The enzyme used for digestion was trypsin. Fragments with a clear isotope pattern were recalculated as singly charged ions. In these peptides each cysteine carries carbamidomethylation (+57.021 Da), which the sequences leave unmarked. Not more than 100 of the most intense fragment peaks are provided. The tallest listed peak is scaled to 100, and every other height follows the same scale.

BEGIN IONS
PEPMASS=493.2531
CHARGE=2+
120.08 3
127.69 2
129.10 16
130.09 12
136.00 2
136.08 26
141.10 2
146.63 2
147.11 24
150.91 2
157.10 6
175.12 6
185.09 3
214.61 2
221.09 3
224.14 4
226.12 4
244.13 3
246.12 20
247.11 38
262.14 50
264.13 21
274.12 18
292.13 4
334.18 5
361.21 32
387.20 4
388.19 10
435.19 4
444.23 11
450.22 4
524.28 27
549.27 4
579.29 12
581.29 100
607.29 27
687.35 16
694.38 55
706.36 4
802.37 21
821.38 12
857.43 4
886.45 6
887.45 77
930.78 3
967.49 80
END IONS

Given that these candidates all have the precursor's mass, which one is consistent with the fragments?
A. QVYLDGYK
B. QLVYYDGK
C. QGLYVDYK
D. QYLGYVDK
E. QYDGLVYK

The answer is QYLGYVDK, option D. Series b and y, matched ions: 2 for A, 2 for B, 3 for C, 8 for D and 4 for E.

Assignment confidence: 99%
Labelled peaks: y5 (581.29), y6 (694.38), y2 (262.14), y3 (361.21), b5-H2O (607.29), y4 (524.28), immonium Y (136.08), y1 (147.11), a2 (264.13), b2-H2O (274.12), y1-H2O (129.10), y1-NH3 (130.09), b7-H2O (821.38), b4-H2O (444.23), b3-NH3 (388.19), internal-YLG (334.18), b6-H2O (706.36), b3-H2O (387.20), b2 (292.13), internal-GYVD (435.19), y7 (857.43), internal-GY (221.09), y2-H2O (244.13)